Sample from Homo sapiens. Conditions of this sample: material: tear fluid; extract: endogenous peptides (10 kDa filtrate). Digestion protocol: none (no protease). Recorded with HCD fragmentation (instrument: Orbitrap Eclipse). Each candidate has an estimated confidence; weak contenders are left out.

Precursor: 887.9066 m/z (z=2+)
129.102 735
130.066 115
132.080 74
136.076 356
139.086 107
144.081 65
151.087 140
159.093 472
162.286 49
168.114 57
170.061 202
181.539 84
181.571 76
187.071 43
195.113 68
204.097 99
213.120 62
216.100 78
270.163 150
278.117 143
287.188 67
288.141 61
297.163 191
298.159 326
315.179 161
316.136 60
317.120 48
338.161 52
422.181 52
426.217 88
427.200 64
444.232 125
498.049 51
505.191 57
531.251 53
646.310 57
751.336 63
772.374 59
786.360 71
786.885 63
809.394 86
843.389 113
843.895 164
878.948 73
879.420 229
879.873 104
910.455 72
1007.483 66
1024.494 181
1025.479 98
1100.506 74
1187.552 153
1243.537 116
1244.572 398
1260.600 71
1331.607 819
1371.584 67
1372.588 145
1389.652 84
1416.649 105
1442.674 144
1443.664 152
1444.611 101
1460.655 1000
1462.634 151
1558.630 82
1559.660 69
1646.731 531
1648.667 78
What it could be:
1) KWESGYNTRATNYNA (near certain, 99%)
PTMs: none; Chemical formula: C77H111N23O26; Calculated monoisotopic mass: 1773.8071 Da; Mass error: -4.7 ppm; Share of listed intensity explained: 57%; Bond coverage: 10 of 14; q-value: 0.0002; Protein: Lysozyme C (LYZ, P61626); Protein's organism: Homo sapiens; Observed mass: 1773.799 Da
Ions assigned:
- 1460.655: y13+
- 1331.607: y12+
- 1646.731: y14+
- 159.093: W immonium
- 1244.572: y11+
- 136.076: Y immonium
- 298.159: b2-NH3+
- 879.420: prec-NH3++
- 1024.494: y9+
- 843.895: b14++ isotope
- 315.179: b2+
- 1187.552: y10+
- 278.117: internal YN
- 444.232: b3+
- 843.389: b14++
- 204.097: y2+
- 426.217: b3-H2O+
- 809.394: y7+
- 216.100: internal NT
- 910.455: y8+
- 786.360: b13++
- 287.188: a2+
- 427.200: b3-NH3+
- 751.336: b6+
- 531.251: b4+
- 187.071: y2-NH3+